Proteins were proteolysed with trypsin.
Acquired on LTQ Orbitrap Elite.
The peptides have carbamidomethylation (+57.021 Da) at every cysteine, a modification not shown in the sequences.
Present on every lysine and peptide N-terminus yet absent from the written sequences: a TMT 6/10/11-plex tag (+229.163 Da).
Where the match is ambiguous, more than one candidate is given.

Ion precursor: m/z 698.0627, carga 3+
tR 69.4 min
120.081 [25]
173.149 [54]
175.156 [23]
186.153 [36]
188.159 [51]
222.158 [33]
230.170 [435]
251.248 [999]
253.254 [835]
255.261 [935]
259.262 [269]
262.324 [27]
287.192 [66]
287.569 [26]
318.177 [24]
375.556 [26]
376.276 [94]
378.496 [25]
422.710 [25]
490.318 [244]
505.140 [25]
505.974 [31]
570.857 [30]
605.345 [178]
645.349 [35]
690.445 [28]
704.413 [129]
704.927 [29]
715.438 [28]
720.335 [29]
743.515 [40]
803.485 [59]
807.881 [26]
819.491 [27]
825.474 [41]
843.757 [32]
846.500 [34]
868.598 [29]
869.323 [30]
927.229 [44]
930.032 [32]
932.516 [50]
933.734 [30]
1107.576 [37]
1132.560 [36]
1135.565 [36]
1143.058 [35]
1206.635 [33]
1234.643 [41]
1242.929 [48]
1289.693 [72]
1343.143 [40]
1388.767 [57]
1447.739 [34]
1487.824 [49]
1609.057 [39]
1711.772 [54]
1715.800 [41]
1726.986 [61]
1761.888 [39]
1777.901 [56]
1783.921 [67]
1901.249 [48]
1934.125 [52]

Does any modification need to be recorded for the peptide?
None to report.

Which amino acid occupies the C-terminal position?
That is lysine (K).

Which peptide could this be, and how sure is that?
GVKEQCEVVDNK
Probability: 0.99
Competing matches: none close

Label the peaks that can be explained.
230.170 = cleaved tag; 287.192 = b1; 376.276 = y1; 490.318 = y2; 605.345 = y3; 645.349 = b7^2+; 704.413 = y4; 743.515 = b3; 803.485 = y5; 932.516 = y6; 1289.693 = b7; 1388.767 = b8; 1487.824 = b9

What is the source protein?
Calponin-homology (CH) domain-containing protein (MGAL_10B092334B, A0A8B6CEG0), residues 175 to 186; the same sequence is also encoded elsewhere (other genes: 1).

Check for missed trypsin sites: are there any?
1 left uncut: after K3.

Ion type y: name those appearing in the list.
y1, y2, y3, y4, y5 and y6.